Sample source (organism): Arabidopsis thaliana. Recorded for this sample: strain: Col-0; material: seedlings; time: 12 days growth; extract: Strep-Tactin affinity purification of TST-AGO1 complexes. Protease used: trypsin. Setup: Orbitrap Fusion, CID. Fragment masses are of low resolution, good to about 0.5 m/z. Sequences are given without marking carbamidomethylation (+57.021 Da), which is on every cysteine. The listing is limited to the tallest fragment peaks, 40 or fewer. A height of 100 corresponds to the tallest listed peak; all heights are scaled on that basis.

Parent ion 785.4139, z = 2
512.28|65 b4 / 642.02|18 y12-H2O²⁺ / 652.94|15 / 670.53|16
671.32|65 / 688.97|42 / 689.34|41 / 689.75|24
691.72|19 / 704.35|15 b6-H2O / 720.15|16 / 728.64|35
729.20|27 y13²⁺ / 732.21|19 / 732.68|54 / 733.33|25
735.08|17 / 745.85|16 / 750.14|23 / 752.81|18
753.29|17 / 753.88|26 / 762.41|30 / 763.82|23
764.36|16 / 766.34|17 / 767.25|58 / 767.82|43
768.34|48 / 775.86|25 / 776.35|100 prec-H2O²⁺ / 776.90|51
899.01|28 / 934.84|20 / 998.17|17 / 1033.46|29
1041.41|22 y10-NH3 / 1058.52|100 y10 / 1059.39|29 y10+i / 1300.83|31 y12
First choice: IRLEPLMNGGGQER
Confidence in the match: 60%
Not ruled out: another sequence or form (40%)